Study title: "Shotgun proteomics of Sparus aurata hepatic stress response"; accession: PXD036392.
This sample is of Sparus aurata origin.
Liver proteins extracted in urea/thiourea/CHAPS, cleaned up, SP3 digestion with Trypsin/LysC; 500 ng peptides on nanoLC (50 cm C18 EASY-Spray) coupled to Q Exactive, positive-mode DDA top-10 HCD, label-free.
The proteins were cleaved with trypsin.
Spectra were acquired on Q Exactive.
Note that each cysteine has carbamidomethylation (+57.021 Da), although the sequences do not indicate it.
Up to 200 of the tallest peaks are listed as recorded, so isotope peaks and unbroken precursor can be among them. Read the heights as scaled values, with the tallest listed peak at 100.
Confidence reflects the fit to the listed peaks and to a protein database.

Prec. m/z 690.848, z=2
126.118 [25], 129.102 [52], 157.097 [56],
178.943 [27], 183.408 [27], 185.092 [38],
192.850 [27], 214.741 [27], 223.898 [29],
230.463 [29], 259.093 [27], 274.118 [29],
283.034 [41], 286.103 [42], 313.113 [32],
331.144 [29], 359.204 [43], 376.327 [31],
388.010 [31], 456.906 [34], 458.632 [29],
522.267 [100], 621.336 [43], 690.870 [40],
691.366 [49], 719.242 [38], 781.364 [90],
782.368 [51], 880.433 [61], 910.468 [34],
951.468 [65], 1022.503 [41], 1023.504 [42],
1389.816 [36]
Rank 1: GVTTAAVCVYPSR (high)
Modifications: only the fixed ones | Explained intensity: 51% | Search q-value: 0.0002 | Protein match: Deoxyribose-phosphate aldolase (DERA, A0A671TPJ9) | Residues: 93-105 | Taxon: Sparus aurata | Neutral mass: 1379.681 Da
Fragment assignments:
m/z 359.20: y3 +PSR
m/z 522.27: y4 +Y
m/z 621.34: y5 +V
m/z 781.36: y6 +C
m/z 880.43: y7 +V
m/z 951.47: y8 +A
m/z 157.10: b2 +GV
m/z 1022.50: b10
m/z 129.10: a2
m/z 185.09: internal PS
m/z 331.14: internal AVC
m/z 782.37: y6 13C
m/z 1023.50: b10 13C